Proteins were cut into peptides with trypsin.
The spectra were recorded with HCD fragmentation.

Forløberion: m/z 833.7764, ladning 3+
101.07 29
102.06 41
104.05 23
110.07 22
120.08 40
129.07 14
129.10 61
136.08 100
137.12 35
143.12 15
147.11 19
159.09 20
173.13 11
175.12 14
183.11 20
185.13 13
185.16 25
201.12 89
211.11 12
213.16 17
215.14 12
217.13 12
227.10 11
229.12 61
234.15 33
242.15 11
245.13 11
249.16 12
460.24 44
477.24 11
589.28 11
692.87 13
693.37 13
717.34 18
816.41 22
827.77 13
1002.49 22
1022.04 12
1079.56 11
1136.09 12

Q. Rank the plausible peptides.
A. EVLN(+0.98)GLGKVTEKDIWVQEPESK
Chance of being right: 0.99

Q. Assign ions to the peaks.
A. 101.07 (immonium Q), 102.06 (a1), 129.10 (y1-H2O), 147.11 (y1), 159.09 (immonium W), 185.16 (int. VL-CO), 201.12 (a2), 211.11 (b2-H2O), 213.16 (int. VL), 227.10 (int. EP), 229.12 (b2), 234.15 (y2), 460.24 (y4), 589.28 (y5), 692.87 (b13++), 693.37 (b13++ iso1), 717.34 (y6), 816.41 (y7), 827.77 (parent-H2O+++), 1002.49 (y8), 1022.04 (y18++), 1079.56 (y19++), 1136.09 (y20++)